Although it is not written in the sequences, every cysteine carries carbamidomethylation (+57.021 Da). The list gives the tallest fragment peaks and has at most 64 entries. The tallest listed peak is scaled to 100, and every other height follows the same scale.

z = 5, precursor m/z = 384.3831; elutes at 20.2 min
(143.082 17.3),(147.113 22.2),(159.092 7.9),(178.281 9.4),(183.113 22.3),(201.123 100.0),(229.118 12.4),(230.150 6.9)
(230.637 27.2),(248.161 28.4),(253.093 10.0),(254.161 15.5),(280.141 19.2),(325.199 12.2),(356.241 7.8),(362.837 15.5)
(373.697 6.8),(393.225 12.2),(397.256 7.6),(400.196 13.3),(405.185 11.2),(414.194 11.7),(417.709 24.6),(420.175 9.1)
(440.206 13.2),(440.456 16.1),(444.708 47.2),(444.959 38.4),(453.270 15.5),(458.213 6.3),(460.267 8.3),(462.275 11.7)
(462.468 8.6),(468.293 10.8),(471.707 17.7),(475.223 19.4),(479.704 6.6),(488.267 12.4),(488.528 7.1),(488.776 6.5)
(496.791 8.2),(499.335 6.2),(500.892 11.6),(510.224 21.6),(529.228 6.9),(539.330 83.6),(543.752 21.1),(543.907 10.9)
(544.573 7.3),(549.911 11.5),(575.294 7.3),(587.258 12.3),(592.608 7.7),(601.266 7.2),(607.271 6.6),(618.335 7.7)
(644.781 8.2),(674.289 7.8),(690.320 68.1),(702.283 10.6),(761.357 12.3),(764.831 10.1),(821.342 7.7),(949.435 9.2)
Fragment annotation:
147.113: y1+
248.161: y2+
417.709: y6++
949.435: y7+
475.223: y7++
543.752: y8++
362.837: y8+++
601.266: y9++
644.781: y10++
592.608: y14+++
143.082: b2+
230.150: y2-H2O+
159.092: Imm-W
Assignment: AAPRAYSDHDDRWETK, probability 99%
Modifications: none; Molecular formula: C82H120N26O28; Calculated monoisotopic mass: 1916.8765 Da; Precursor error: +1.3 ppm; Share of listed intensity explained: 19%; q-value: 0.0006; Protein: Coiled-coil domain-containing protein 9 (CCDC9, Q9Y3X0); Residues: 356-371; Protein's organism: Homo sapiens

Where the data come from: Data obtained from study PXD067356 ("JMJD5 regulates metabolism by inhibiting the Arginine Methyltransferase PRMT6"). The study's record names Homo sapiens and Mus musculus. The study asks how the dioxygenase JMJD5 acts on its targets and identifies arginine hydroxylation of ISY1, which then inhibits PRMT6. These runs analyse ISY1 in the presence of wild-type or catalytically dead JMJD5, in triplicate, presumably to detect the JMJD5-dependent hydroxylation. Sample conditions: genotype: JMJD5 catalytically dead mutant. Digestion protease: trypsin. Instrument: Orbitrap Fusion Lumos; fragmentation: HCD.